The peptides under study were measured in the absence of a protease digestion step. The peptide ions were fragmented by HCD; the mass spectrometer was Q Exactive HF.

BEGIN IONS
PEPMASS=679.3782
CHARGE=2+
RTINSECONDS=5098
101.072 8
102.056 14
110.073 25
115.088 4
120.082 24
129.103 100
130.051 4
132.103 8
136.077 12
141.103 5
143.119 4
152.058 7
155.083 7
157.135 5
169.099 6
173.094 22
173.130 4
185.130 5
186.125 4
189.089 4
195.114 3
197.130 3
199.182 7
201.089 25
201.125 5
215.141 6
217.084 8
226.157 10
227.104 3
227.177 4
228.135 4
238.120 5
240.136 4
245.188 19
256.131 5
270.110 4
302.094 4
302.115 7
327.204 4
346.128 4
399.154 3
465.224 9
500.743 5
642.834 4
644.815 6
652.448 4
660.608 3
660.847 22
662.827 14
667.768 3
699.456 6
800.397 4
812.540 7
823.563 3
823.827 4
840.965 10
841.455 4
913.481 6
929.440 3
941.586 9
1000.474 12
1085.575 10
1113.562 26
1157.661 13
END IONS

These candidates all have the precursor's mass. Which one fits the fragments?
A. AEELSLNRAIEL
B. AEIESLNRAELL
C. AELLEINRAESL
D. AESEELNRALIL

Answer: D
Looking at matched b and y ions, we get 4 for A, 6 for B, 3 for C and 12 for D.

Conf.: 0.99
Annotation: 132.103 y1 | 245.188 y2 | 699.456 y6 | 812.540 y7 | 941.586 y8 | 1157.661 y10 | 201.089 b2 | 929.440 b8 | 465.224 b8^2+ | 1000.474 b9 | 500.743 b9^2+ | 1113.562 b10 | 227.177 y2-H2O | 270.110 b3-H2O | 399.154 b4-H2O | 173.094 a2 | 1085.575 a10 | 346.128 internal-ESE | 102.056 Imm-E